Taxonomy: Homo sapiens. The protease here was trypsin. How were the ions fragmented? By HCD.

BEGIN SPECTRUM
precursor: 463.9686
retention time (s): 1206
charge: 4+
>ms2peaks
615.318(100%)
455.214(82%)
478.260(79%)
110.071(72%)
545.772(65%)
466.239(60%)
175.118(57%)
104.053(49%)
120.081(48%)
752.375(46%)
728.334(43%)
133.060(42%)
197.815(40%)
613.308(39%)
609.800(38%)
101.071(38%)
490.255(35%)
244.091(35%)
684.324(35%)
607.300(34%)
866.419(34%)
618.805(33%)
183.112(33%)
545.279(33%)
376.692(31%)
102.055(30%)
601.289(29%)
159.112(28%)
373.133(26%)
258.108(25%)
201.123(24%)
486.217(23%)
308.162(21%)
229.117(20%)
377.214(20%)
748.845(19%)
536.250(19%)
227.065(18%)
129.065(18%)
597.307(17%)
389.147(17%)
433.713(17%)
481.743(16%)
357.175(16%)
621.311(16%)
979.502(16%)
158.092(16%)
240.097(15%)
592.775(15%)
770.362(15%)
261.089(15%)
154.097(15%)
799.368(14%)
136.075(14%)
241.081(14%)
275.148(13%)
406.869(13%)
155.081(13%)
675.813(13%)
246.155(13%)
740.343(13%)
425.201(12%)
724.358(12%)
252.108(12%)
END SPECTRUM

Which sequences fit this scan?
1. LDQEMEQLNHHTTTR (confidence 99%)

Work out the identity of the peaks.
y(1) = 175.12 | y(3) = 377.21 | y(4) = 478.26 | y(5) = 615.32 | y(5)(2+) = 308.16 | y(6) = 752.38 | y(6)(2+) = 376.69 | y(7) = 866.42 | y(7)(2+) = 433.71 | y(8) = 979.50 | y(8)(2+) = 490.26 | y(10)(2+) = 618.81 | y(11)(2+) = 684.32 | y(12)(2+) = 748.85 | b(2) = 229.12 | b(3) = 357.18 | b(4) = 486.22 | y(1)-17 = 158.09 | y(5)-18 = 597.31 | y(7)-17(2+) = 425.20 | y(8)-17(2+) = 481.74 | y(9)-18(2+) = 545.28 | y(9)-17(2+) = 545.77 | y(10)-18(2+) = 609.80 | y(11)-17(2+) = 675.81 | a(2) = 201.12 | int(QE-18) = 240.10 | int(DQ) = 244.09 | int(NH) = 252.11 | int(QE) = 258.11 | int(EM) = 261.09 | int(DQE) = 373.13 | int(QEM) = 389.15 | imm Q = 101.07 | imm E = 102.06 | imm M = 104.05 | imm H = 110.07

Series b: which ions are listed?
b2, b3 and b4.

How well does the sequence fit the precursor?
The theoretical value, m/z 463.9706, yields a relative error of -4.3 ppm.